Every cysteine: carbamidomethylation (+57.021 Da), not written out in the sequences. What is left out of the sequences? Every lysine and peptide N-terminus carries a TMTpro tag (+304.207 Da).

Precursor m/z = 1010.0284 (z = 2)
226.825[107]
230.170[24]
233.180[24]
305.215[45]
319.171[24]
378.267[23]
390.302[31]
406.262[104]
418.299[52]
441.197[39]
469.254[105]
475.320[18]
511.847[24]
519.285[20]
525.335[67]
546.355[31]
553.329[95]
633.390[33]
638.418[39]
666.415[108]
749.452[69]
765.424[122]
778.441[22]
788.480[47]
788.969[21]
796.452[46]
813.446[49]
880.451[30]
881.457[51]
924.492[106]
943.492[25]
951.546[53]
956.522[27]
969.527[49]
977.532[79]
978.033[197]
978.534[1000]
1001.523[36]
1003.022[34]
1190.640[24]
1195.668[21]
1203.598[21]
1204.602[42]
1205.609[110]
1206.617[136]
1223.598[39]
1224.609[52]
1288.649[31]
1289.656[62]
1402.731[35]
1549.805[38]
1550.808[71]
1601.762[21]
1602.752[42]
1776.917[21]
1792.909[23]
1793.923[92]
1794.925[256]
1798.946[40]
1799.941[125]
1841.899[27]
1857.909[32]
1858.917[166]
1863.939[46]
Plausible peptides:
1. LGASYPSN(deam)GGIIDFFR	0.80
Measured neutral mass: 2018.042 Da
Peaks accounted for: 1206.617 [y11-18 M+1], 1205.609 [y11-18], 924.492 [y8], 469.254 [y3], 1550.808 [b13], 418.299 [b1], 1224.609 [y11 M+1], 796.452 [b5], 305.215 [whole tag], 1223.598 [y11], 1001.523 [p-17(2+)], 633.390 [b4], 390.302 [a1], 546.355 [b3], 778.441 [b5-18], 1601.762 [y15], 475.320 [b2]

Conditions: Protein digestion was performed with trypsin. Measurements were performed with Orbitrap Fusion Lumos as the instrument.